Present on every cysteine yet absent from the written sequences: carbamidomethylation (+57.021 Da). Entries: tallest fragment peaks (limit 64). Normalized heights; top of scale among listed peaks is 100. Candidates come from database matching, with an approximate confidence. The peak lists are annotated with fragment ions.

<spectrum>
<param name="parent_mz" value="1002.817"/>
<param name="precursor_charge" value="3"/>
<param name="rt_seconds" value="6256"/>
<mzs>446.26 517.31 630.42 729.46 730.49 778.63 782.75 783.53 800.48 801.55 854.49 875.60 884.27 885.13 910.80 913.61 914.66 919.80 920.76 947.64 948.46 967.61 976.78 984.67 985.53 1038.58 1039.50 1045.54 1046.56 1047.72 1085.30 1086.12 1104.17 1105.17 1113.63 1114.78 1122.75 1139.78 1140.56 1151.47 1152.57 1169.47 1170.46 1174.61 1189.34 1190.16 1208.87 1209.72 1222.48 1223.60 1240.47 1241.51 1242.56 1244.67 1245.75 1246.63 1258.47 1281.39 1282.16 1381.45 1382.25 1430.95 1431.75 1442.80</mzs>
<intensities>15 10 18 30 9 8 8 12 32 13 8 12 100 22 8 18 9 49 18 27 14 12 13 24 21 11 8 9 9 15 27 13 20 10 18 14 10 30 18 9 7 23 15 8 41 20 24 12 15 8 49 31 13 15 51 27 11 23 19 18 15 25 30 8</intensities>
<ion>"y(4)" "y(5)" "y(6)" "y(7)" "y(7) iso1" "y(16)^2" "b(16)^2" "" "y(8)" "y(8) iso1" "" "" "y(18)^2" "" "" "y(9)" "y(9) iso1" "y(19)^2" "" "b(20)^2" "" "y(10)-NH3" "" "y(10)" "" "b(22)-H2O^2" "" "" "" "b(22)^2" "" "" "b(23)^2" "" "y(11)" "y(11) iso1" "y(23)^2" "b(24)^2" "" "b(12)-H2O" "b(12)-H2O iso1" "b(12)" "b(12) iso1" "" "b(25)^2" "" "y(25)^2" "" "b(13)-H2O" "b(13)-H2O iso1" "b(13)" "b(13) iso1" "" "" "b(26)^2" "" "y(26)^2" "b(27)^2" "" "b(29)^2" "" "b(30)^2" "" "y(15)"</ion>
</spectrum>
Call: GM[+15.9949]N[+0.9840]TAVGDEGGYAPNLGSNAEALAVIAEAVK
Match confidence: likely
Precursor neutral mass: 3005.429 Da

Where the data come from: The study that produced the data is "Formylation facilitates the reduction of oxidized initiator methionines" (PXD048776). The sample was obtained from Escherichia coli. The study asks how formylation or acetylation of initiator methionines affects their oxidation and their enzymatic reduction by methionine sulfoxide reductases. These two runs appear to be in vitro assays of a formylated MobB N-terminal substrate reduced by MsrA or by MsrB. Sample conditions: method: C18 nanoLC, Orbitrap Fusion Lumos, positive mode, DDA CID. Peptides were generated by digestion with trypsin. The fragments were produced by CID. Fragments were measured at unit resolution, so match them within 0.5 m/z.